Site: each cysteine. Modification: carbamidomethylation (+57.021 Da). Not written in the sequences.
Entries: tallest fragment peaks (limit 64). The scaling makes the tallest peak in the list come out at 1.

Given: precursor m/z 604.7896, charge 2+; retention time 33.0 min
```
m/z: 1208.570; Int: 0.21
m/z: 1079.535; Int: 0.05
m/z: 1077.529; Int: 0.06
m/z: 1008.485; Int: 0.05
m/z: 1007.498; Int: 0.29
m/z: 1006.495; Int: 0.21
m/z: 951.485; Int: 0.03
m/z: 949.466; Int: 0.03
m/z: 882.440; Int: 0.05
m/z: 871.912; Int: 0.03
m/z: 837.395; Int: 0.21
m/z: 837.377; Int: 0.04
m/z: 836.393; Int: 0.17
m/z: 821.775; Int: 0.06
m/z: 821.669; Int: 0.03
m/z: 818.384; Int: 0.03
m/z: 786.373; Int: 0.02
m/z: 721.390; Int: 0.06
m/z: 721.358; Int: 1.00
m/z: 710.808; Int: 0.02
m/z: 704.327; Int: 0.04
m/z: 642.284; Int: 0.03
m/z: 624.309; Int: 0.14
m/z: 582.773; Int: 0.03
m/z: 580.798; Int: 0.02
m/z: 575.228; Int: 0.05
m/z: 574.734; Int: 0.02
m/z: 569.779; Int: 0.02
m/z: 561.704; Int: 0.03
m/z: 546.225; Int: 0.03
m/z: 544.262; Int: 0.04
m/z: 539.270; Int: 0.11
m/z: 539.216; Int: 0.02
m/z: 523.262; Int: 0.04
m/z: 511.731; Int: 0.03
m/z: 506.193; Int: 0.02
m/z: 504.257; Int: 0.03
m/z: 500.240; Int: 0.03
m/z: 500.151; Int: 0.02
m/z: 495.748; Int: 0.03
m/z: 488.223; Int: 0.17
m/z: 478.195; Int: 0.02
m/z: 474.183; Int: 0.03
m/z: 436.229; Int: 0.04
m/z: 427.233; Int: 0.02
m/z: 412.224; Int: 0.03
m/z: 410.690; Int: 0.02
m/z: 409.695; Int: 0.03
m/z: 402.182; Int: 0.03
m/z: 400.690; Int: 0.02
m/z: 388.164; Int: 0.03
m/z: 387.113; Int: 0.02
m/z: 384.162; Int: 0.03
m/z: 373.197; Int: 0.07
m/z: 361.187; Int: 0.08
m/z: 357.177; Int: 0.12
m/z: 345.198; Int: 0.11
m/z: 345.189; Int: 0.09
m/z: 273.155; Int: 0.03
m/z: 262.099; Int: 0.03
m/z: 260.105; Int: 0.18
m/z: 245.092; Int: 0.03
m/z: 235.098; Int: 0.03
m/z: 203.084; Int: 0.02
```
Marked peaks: 436.229 is y3, 523.262 is y4, 624.309 is y5, 721.358 is y6, 361.187 is y6^2, 836.393 is y7, 949.466 is y8, 1006.495 is y9, 1077.529 is y10, 539.270 is y10^2, 203.084 is b2, 260.105 is b3, 373.197 is b4, 488.223 is b5, 704.327 is y6-NH3, 818.384 is y7-H2O, 409.695 is y7-H2O^2, 345.198 is a4, 1208.570 is prec, 357.177 is int. AGLD
Possible identities:
#1 MAGLDPTSFNR: 0.99
Modifications: none | Molecular formula: C51H81N15O17S | Calculated mass: 1207.5656 Da | Bonds covered: 8 of 10 | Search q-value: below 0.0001 | Protein match: LexA-related transcriptional repressor (CCNA_00080, A0A0H3C567) | Position in protein: 30-40 | Organism: Caulobacter vibrioides | Measured neutral mass: 1207.565 Da

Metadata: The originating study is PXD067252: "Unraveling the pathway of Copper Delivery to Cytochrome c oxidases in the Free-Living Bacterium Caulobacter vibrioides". Sample origin: Caulobacter vibrioides NA1000. Sample conditions: strain: NA1000; material: whole cells. Proteins were proteolysed with trypsin. Spectrometer: timsTOF Pro.